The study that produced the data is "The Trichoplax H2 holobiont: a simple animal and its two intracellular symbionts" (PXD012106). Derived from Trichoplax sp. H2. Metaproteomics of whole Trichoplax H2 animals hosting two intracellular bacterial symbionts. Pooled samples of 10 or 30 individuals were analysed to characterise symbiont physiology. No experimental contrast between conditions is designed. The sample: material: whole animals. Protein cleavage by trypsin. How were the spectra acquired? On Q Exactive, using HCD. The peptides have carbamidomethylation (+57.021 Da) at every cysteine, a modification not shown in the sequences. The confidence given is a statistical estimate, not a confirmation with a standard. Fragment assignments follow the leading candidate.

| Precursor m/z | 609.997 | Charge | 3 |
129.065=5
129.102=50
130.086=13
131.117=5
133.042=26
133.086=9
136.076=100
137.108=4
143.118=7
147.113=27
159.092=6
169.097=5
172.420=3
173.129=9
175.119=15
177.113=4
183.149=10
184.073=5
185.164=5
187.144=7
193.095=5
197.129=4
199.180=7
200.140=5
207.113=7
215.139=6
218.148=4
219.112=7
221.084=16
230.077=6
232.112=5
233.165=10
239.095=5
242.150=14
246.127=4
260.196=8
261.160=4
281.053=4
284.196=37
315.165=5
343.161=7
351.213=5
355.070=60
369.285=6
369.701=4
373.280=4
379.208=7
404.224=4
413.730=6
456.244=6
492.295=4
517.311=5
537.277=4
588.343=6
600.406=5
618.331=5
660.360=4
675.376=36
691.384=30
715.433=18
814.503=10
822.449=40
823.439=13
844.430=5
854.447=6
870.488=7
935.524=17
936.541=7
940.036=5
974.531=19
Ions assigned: 147.113 -> y1 +K, 260.196 -> y2 +I, 373.280 -> y3 +L, 187.144 -> y3++, 600.406 -> y5 +NI, 715.433 -> y6 +D, 814.503 -> y7 +V, 974.531 -> y8 +C, 242.150 -> b3 +GIA, 379.208 -> b4 +H, 492.295 -> b5 +I, 691.384 -> b7 +QA, 854.447 -> b8 +Y, 129.102 -> y1-H2O, 130.086 -> y1-NH3, 143.118 -> a2, 351.213 -> a4, 343.161 -> int. DNI, 456.244 -> int. DNIL, 133.042 -> imm(C(cam)), 136.076 -> imm(Y)
Peptide candidates:
1) GIAHIQAYCVDNILIK, very strong
PTMs: only the fixed ones
Explained intensity: 45%
Bonds covered: 11 of 15
Source protein: UDP-N-acetylglucosamine diphosphorylase (TRIADDRAFT_20208, B3RKP9)
Position in protein: 244-259